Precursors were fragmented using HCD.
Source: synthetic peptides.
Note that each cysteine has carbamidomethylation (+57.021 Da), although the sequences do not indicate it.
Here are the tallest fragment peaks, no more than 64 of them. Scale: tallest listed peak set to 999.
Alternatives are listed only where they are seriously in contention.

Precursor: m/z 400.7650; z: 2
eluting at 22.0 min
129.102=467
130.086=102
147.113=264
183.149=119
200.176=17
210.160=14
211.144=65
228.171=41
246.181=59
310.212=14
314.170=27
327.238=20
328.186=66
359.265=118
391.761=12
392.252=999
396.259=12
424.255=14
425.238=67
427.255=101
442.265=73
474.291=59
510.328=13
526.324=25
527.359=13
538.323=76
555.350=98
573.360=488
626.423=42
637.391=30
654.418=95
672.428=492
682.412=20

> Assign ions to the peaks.
y(1) +K (147.113), y(2) +V (246.181), y(3) +L (359.265), y(4) +D (474.291), y(5) +V (573.360), y(6) +V (672.428), b(2) +KV (228.171), b(3) +V (327.238), b(4) +D (442.265), b(5) +L (555.350), b(6) +V (654.418), y(1)-H2O (129.102), y(1)-NH3 (130.086), b(2)-H2O (210.160), b(2)-NH3 (211.144), b(3)-NH3 (310.212), b(4)-H2O (424.255), b(4)-NH3 (425.238), b(5)-NH3 (538.323), b(6)-NH3 (637.391), a(2) (200.176), a(6) (626.423), precursor-H2O 2+ (391.761), precursor-NH3 2+ (392.252), internal-VVD (314.170), internal-VDL (328.186), internal-VVDL (427.255)

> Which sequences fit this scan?
KVVDLVK
Est. probability: 0.99
Could also be: none close

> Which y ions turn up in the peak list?
y1, y2, y3, y4, y5 and y6.

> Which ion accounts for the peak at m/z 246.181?
The peak at m/z 246.181 is y(2): the last 2 residues (VK), charge 1+.

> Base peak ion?
You are looking at precursor-NH3 2+ at m/z 392.252, which corresponds to the whole peptide after loss of ammonia.